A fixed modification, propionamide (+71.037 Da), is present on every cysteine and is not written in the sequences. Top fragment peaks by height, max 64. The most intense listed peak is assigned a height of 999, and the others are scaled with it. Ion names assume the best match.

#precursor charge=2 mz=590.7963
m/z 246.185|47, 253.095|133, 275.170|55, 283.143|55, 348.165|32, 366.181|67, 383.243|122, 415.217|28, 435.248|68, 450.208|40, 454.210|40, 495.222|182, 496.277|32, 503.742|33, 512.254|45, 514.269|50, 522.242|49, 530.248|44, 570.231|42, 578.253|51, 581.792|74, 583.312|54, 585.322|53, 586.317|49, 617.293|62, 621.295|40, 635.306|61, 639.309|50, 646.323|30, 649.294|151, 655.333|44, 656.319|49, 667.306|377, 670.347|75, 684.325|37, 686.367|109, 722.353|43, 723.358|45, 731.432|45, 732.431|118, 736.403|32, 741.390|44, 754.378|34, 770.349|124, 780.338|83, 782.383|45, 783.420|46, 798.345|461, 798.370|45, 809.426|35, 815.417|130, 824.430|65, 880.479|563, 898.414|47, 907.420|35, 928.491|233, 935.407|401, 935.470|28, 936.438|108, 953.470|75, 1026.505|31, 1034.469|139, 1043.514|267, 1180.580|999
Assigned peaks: y2 at 246.185, b2 at 253.095, b3-H2O at 348.165, b3 at 366.181, y3 at 383.243, LETA internal at 415.217, b4 at 495.222, b5-H2O at 578.253, p-H2O^2 at 581.792, y5 at 585.322, a6 at 639.309, b6-H2O at 649.294, b6 at 667.306, y6 at 686.367, a7 at 770.349, b7-H2O at 780.338, b7 at 798.345, y7-NH3 at 798.370, y7 at 815.417, y8 at 928.491, b8 at 935.407, y9-NH3 at 1026.505, b9 at 1034.469, y9 at 1043.514, p at 1180.580
Call: HDLETAMHVK - secure, 99%
Precursor error: +6.3 ppm
Bonds covered: 9 of 9
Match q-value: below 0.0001
Protein match: CAP-Gly domain-containing linker protein 2 (CLIP2, Q9UDT6)
Taxon: Homo sapiens

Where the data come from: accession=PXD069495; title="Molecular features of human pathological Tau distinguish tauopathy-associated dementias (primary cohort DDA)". Origin (species): Homo sapiens. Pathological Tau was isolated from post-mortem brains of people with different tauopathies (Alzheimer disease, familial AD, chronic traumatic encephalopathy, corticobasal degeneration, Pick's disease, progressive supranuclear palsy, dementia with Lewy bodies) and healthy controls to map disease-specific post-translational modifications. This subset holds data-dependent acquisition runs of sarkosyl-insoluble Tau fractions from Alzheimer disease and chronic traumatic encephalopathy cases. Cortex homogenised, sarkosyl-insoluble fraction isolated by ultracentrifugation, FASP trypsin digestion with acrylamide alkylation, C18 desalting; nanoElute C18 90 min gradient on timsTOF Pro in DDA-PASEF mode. Experimental condition: material: cerebral cortex; clinical group: Alzheimer disease; extract: sarkosyl-insoluble fraction. Cleavage enzyme: trypsin. Analysis was carried out on timsTOF Pro.